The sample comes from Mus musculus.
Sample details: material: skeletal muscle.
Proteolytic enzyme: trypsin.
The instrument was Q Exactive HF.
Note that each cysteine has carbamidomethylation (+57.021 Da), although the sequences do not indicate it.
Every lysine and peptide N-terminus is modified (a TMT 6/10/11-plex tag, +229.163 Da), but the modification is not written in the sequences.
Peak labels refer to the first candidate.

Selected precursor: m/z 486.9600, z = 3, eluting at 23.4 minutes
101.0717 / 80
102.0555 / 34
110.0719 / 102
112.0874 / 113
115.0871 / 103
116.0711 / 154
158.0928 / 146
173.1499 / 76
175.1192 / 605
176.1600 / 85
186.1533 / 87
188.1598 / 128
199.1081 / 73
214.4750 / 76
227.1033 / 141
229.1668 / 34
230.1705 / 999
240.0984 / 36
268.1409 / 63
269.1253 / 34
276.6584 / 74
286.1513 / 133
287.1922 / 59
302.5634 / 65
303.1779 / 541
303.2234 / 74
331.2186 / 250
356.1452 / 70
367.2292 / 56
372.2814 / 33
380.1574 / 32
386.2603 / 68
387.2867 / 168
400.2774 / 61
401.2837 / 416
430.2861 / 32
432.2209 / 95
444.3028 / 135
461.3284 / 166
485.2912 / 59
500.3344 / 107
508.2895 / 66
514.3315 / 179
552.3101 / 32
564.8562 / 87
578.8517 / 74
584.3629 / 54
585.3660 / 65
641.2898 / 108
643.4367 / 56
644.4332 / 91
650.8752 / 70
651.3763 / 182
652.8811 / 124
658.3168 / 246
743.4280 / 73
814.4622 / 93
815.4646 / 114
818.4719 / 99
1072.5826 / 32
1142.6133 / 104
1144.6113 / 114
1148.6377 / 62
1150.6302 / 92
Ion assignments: 175.1192 is y1 | 303.1779 is y2 | 432.2209 is y3 | 658.3168 is y5 | 508.2895 is y6 2+ | 331.2186 is b1 | 444.3028 is b2 | 401.2837 is b3 2+ | 514.3315 is b5 2+ | 578.8517 is b6 2+ | 158.0928 is y1-NH3 | 286.1513 is y2-NH3 | 641.2898 is y5-NH3 | 303.2234 is a1 | 356.1452 is internal-PEE | 584.3629 is internal-KPE | 101.0717 is imm Q | 102.0555 is imm E | 112.0874 is imm R-NH3 | 230.1705 is tag ion
Best match: TLKPEEQR, probability 0.90
Modifications: only the fixed ones
Precursor error: -1.8 ppm
Source protein: Plectin (Plec, Q9QXS1)
Location: 1061-1068